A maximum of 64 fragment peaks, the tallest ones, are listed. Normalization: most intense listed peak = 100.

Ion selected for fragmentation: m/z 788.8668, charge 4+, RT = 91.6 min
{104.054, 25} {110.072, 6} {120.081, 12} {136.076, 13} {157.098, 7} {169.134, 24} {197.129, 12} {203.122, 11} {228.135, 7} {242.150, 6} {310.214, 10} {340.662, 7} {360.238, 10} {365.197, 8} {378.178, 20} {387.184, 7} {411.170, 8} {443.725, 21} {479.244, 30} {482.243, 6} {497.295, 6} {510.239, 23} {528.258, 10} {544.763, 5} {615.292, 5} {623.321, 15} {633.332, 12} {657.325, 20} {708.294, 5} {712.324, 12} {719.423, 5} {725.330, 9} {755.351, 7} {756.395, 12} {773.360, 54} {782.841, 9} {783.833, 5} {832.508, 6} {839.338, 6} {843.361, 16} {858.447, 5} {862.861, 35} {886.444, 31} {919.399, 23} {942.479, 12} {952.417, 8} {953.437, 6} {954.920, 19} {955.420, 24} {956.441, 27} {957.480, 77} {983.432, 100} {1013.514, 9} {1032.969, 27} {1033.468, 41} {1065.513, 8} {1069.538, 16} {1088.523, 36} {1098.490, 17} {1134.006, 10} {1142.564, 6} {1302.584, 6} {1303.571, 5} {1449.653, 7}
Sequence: HAGVYSTGLAMVGAIC[+57.0215]DFC[+57.0215]EAWVC[+57.0215]HGRK (0.99)
Calculated mass: 3151.4249 Da
Matched intensity: 76%
Backbone bonds with an ion: 21 of 27
Organism: Homo sapiens
Neutral mass: 3151.438 Da
Order taken from the database: H1-V4, T7-G8, G26-K28
Ions assigned:
104.054  immonium M
110.072  immonium H
120.081  immonium F
136.076  immonium Y
157.098  internal GV
228.135  internal AGV
242.150  internal GLA
360.238  y3
365.197  b4
378.178  b8-H2O++
387.184  b8++
443.725  b9++
479.244  b10++
497.295  y4
528.258  b5
544.763  b11++
615.292  b6
657.325  y5
725.330  y11++
755.351  b8-H2O
756.395  y6
773.360  b8
782.841  y12++
858.447  a9
862.861  y13++
886.444  b9
919.399  y14++
942.479  y7
954.920  y15++
955.420  y15++ iso1
957.480  b10
983.432  y16++
1013.514  y8
1032.969  y17++
1033.468  y17++ iso1
1088.523  b11
1098.490  y18++
1134.006  y19++
1142.564  y9
1302.584  y10
1449.653  y11

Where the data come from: Sample from Homo sapiens. The sample: extract: whole proteome; method: triplex SILAC (light/medium/heavy), basic reversed-phase fractionation, Q Exactive; silac mix: light DMSO, medium lenalidomide 1 uM, heavy lenalidomide 10 uM; fraction: 12. Proteolysis: trypsin. Tandem mass spectra were obtained by HCD.